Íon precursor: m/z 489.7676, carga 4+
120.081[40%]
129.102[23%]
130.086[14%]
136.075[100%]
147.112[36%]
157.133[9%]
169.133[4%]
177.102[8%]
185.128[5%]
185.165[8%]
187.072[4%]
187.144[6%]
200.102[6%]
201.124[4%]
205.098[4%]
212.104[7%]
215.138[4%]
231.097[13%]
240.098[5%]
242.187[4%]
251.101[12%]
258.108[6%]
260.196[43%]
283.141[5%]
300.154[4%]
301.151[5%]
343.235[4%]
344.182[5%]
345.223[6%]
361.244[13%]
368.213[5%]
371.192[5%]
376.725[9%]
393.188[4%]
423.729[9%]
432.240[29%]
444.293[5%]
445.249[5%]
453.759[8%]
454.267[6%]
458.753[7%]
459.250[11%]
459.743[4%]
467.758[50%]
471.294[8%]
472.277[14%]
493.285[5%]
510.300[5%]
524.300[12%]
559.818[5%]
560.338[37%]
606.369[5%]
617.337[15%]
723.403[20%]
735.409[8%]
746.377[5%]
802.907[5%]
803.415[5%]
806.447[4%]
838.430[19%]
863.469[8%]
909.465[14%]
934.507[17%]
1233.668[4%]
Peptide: KHQVLEQALADYAQTIK (99%)
Error: -3.2 ppm | Matched intensity: 77% | Backbone bonds with an ion: 12 of 16 | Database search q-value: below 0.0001 | From protein: Spectrin beta chain (Sptbn2, Q68FG2) | Protein's organism: Mus musculus | Observed mass: 1955.041 Da
Fragment annotation:
147.112: y1
260.196: y2
361.244: y3
560.338: y5
723.403: y6
838.430: y7
909.465: y8
493.285: b4
606.369: b5
735.409: b6
368.213: b6^2+
863.469: b7
432.240: b7^2+
934.507: b8
467.758: b8^2+
524.300: b9^2+
559.818: b10^2+
617.337: b11^2+
129.102: y1-18
130.086: y1-17
242.187: y2-18
343.235: y3-18
471.294: y4-18
472.277: y4-17
423.729: b7-17^2+
458.753: b8-18^2+
459.250: b8-17^2+
157.133: int AL-28
185.128: int AL
187.072: int AD
187.144: int TI-28
200.102: int QA
215.138: int TI
240.098: int EQ-18
258.108: int EQ
283.141: int AQT-18
300.154: int LAD
301.151: int AQT
371.192: int LEQ
136.075: Y immonium

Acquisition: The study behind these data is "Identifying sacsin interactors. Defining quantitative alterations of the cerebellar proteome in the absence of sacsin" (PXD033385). Organisms in this study: Homo sapiens and Mus musculus. Conditions of this sample: strain: C57BL/6; material: cerebellum; genotype: wild type; extract: whole tissue lysate (8 M urea); method: Orbitrap Exploris 480. Digestion of the proteins employed trypsin. Fragmented by HCD.